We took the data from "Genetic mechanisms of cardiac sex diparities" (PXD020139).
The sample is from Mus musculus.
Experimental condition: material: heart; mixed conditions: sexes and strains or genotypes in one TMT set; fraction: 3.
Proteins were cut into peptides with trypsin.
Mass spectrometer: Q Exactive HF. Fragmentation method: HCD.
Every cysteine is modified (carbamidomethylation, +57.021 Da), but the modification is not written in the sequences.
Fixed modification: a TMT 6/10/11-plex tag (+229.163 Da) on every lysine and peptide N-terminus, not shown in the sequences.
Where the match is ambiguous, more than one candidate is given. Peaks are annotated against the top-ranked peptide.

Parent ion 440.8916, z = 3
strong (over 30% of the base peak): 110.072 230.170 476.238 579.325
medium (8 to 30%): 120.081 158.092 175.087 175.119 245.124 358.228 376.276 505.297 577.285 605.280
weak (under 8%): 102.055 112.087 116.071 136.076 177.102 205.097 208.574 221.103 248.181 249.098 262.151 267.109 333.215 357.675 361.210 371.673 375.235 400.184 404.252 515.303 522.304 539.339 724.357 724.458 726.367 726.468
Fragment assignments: {"imm(E)": 102.055, "imm(H)": 110.072, "imm(R-NH3)": 112.087, "imm(F)": 120.081, "y1-NH3": 158.092, "y1": 175.119, "internal-GF-CO": 177.102, "internal-GF": 205.097, "intact tag": 230.170, "y2-NH3": 245.124, "internal-EH-H2O": 249.098, "y2": 262.151, "internal-EH": 267.109, "a1": 333.215, "b1": 361.210, "b4++": 371.673, "y3": 375.235, "b5++": 400.184, "b2": 476.238, "y4": 522.304, "a3": 577.285, "y5": 579.325, "b3": 605.280}
Top hit: MDEHGFISR
Confidence: 99%
Molecular formula: C54[13C]4H90N15[15N]O17S | Monoisotopic mass: 1319.6495 Da | Explained intensity: 78% | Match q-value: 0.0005 | Protein match: Heat shock protein beta-3 (Hspb3, Q9QZ57) | Precursor neutral mass: 1319.653 Da | Order taken from the database: none